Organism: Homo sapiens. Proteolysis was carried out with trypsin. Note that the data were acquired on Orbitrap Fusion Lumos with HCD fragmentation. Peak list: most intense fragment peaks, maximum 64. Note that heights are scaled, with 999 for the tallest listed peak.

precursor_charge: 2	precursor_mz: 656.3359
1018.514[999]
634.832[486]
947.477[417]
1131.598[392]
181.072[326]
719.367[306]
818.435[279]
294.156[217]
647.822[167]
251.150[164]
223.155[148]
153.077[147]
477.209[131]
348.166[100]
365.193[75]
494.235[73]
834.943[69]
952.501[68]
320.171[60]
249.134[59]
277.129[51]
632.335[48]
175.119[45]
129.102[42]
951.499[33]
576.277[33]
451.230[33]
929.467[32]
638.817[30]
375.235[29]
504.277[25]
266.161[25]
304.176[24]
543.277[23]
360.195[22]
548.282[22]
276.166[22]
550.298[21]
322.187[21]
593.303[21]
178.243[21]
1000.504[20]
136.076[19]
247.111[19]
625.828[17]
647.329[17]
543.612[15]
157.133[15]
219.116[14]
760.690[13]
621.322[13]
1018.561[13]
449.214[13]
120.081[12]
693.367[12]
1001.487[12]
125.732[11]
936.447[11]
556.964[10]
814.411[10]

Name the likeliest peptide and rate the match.
[Carbamyl]-HIAEVSQEVTR - 85%; anything else - 15%

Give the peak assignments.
{"153.08": "a1", "175.12": "y1", "181.07": "b1", "266.16": "a2", "276.17": "y2", "294.16": "b2", "365.19": "b3", "375.24": "y3", "494.24": "b4", "504.28": "y4", "593.30": "b5", "632.34": "y5", "647.33": "parent-H2O^2", "647.82": "parent-NH3^2", "719.37": "y6", "818.44": "y7", "929.47": "y8-H2O", "947.48": "y8", "1000.50": "y9-H2O", "1001.49": "y9-NH3", "1018.51": "y9", "1131.60": "y10"}

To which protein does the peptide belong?
Syntaxin-binding protein 1 (STXBP1, P61764), residues 295 to 305.

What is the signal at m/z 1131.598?
m/z 1131.598 is due to y10, that is, the last 10 residues (IAEVSQEVTR), charge 1+.

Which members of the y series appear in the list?
y1, y2, y3, y4, y5, y6, y7, y8, y9 and y10.

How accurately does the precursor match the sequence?
The theoretical value, m/z 656.3362, yields a relative error of -0.5 ppm.